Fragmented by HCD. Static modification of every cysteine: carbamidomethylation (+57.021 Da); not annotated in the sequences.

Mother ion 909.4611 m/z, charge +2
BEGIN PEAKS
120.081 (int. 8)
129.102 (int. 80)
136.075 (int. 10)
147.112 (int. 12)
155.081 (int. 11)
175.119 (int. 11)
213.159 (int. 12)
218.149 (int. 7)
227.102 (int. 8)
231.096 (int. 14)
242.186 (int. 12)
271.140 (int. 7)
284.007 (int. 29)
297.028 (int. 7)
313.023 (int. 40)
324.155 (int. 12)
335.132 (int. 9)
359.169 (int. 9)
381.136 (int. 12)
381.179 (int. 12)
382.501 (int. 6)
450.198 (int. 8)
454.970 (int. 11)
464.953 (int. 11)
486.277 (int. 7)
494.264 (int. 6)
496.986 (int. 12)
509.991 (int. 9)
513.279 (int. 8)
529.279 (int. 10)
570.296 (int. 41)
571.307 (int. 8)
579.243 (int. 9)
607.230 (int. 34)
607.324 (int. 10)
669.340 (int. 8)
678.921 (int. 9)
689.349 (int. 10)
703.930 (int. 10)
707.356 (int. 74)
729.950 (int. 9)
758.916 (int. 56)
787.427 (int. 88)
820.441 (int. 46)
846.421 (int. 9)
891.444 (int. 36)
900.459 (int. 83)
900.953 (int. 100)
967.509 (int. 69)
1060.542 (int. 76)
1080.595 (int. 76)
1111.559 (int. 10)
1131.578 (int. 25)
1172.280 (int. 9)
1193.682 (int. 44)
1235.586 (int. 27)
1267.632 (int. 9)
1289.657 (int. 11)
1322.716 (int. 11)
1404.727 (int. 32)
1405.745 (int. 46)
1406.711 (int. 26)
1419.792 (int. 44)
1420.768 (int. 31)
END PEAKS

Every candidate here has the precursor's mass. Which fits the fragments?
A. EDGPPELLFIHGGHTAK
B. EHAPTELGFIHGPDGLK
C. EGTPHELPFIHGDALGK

Choice A (EDGPPELLFIHGGHTAK). The b and y ions that match come to 13 for A, 1 for B and 1 for C.

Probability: 0.99
Ion assignments: 120.081 -> immonium F | 129.102 -> y1-H2O | 147.112 -> y1 | 155.081 -> GP internal | 218.149 -> y2 | 227.102 -> PE internal | 324.155 -> PPE internal | 381.136 -> b4-H2O | 381.179 -> GPPE internal | 513.279 -> y5 | 570.296 -> y6 | 607.230 -> b6-H2O | 689.349 -> y7-H2O | 707.356 -> y7 | 758.916 -> y14++ | 787.427 -> y15++ | 820.441 -> y8 | 900.459 -> precursor-H2O++ | 900.953 -> precursor-NH3++ | 967.509 -> y9 | 1080.595 -> y10 | 1111.559 -> b10 | 1193.682 -> y11 | 1322.716 -> y12